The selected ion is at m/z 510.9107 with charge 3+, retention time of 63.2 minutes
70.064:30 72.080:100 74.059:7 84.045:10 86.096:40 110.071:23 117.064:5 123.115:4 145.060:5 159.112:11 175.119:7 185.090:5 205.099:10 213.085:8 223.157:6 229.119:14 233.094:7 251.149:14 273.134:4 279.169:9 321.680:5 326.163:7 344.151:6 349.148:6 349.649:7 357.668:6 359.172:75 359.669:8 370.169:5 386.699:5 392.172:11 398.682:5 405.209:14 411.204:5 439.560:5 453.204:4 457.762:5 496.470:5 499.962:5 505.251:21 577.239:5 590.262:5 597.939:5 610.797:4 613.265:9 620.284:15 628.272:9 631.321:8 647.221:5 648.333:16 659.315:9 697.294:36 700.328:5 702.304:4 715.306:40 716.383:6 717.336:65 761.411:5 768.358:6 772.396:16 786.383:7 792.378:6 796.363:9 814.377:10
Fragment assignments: y1+ +R at 175.12 | y3+ +C[Carbamidomethyl]G at 392.17 | y4+ +L at 505.25 | y5+ +D at 620.28 | y6+ +P at 717.34 | y6++ at 359.17 | b2+ +HI at 251.15 | b5+ +DFD at 628.27 | b6+ +S at 715.31 | b7+ +V at 814.38 | b6-H2O+ at 697.29 | b6-H2O++ at 349.15 | b7-H2O+ at 796.36 | b7-H2O++ at 398.68 | a2+ at 223.16 | a7+ at 786.38 | PD-CO internal at 185.09 | PD internal at 213.09 | ID internal at 229.12 | imm. P at 70.06 | imm. V at 72.08 | imm. L/I at 86.10 | imm. H at 110.07
Interpretation: HIDFDSVPDLC[Carbamidomethyl]GR
How sure: 90%
Chemical formula: C65H99N19O22S
Mass error: +11.1 ppm
Intensity explained: 67%
Cleavages seen: 8 of 12
Organism: Haloferax mediterranei
Observed mass: 1529.710 Da
Likely interfering peptide: TGLSHYLLGSVTER, charge 3, m/z 511.61; its peaks: y3+ at 405.21 | y6+ at 648.33 | b6+ at 659.32 | y7+ at 761.41 | b7+ at 772.40

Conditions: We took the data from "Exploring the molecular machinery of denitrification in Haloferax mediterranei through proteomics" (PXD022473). Organism: Haloferax mediterranei ATCC 33500. Sample conditions: strain: R-4 (ATCC 33500); material: membrane fraction (detergent micelles); genotype: wild type; treatment: anaerobic with 50 mM nitrate (denitrifying); time: 6 days anaerobic incubation; medium: 20% salt water with 0.5% yeast extract; extract: Triton X-100 solubilised membrane proteins; method: reversed-phase peptide LC, positive ESI QTOF, Auto MS/MS. Proteolytic enzyme: trypsin. Peptides were fragmented with CID.